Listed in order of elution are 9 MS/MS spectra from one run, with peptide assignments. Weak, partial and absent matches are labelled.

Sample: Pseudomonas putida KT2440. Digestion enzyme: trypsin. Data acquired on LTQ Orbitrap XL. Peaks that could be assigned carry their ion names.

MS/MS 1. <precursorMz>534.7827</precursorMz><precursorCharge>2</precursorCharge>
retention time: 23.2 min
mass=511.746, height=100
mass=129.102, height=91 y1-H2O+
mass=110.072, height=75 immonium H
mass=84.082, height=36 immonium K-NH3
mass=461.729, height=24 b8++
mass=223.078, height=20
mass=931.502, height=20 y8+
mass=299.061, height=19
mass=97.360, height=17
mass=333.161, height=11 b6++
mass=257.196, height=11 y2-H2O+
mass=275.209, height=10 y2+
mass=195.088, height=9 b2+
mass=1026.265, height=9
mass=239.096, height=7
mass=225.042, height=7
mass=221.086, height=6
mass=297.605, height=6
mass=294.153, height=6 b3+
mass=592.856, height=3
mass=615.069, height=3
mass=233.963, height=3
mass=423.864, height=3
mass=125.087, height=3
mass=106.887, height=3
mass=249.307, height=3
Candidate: HGVAYHEKK 99%

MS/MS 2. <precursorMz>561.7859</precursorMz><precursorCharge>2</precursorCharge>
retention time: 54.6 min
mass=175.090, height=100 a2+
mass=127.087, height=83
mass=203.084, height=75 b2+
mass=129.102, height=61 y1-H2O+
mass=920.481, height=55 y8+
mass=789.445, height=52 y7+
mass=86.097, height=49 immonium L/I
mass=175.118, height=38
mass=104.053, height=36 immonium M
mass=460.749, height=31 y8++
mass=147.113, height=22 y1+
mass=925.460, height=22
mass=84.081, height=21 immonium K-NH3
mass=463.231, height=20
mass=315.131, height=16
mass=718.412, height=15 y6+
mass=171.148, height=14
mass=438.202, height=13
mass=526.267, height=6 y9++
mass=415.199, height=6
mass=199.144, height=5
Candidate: AMMANLSKEK 99%

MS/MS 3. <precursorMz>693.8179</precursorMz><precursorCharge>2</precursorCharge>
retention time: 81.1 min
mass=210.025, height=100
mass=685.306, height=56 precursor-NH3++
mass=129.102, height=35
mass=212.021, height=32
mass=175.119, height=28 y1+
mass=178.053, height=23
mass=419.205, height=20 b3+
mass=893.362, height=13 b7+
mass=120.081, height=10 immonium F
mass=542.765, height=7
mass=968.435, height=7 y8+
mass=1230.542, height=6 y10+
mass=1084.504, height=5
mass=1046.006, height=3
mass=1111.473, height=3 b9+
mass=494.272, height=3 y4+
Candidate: RFDESEEFATR 99%

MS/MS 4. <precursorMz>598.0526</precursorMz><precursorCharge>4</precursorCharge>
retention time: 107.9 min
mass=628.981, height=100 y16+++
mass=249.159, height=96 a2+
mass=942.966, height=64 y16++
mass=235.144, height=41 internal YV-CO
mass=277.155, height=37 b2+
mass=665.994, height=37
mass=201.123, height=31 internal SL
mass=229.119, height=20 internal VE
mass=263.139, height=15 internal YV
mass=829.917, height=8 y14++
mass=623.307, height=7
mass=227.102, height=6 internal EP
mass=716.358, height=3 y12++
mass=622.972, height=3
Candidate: IYVEPENIDKC[Carbamidomethyl]DHAMVSLKK 30% or IYVEPENLDKC[Carbamidomethyl]DHAMVSLKK 30%

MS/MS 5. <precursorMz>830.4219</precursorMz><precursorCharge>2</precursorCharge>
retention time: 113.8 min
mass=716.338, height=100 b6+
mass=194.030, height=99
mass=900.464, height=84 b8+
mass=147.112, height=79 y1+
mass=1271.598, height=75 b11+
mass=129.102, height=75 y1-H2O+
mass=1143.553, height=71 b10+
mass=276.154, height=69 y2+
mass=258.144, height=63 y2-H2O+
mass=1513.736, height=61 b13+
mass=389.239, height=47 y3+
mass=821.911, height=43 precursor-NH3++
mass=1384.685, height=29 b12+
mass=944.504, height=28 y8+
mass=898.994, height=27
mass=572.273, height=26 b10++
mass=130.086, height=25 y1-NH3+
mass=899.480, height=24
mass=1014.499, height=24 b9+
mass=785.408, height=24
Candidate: LRMAEDALNEQLEK 99%

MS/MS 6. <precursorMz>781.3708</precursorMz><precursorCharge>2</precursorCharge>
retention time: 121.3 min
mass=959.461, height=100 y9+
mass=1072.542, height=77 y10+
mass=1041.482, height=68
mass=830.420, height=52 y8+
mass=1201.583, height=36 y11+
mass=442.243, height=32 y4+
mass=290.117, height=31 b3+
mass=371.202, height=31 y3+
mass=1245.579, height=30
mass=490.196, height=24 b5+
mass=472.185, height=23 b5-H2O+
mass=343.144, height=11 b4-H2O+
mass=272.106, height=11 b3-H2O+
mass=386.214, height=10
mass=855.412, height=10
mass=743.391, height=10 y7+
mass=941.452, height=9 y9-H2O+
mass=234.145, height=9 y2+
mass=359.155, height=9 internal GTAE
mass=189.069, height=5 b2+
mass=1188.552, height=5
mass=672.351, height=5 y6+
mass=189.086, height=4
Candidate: MGTAEIESAMVAHSK 99%

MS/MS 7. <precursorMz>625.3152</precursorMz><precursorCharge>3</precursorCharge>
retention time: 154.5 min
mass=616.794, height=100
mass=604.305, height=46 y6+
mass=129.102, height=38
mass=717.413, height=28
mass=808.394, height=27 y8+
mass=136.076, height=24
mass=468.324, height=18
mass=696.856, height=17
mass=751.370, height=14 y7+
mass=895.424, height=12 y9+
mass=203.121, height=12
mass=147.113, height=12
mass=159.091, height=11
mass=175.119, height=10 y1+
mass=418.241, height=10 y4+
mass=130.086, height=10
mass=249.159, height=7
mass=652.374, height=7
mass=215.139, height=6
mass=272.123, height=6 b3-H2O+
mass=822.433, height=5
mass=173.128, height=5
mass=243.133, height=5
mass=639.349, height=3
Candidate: TSTVFITGATSGFGEATAR 90%

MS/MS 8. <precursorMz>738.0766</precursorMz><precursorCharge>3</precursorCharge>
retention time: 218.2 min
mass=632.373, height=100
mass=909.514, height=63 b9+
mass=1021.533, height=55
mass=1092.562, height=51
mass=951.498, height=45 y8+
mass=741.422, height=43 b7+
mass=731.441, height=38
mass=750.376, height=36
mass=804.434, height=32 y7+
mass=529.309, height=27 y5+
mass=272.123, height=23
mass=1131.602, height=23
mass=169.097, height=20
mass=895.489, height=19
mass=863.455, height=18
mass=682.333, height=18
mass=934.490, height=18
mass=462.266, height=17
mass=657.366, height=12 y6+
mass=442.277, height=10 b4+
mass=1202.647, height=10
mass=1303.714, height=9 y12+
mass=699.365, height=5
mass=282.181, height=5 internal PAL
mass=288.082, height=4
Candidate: LRATLADPAPALAFFQSPLGR 90%
Likely interfering peptide: EAALASALGEFIER (2+, m/z 738.89): 272.12 is b3+ | 750.38 is y6+ | 863.46 is y7+ | 934.49 is y8+ | 1021.53 is y9+ | 1092.56 is y10+

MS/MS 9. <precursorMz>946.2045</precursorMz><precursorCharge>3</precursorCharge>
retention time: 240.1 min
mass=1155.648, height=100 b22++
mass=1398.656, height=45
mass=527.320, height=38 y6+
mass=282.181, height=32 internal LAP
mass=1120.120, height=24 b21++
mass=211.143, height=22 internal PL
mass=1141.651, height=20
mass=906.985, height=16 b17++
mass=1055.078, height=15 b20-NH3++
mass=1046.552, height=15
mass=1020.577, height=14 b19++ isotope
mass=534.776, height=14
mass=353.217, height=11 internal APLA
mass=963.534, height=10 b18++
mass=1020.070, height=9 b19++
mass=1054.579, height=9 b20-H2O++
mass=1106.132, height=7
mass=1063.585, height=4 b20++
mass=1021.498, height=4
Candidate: RAPAGTAQILTIRNEGYLLSLAPLAAGV 60%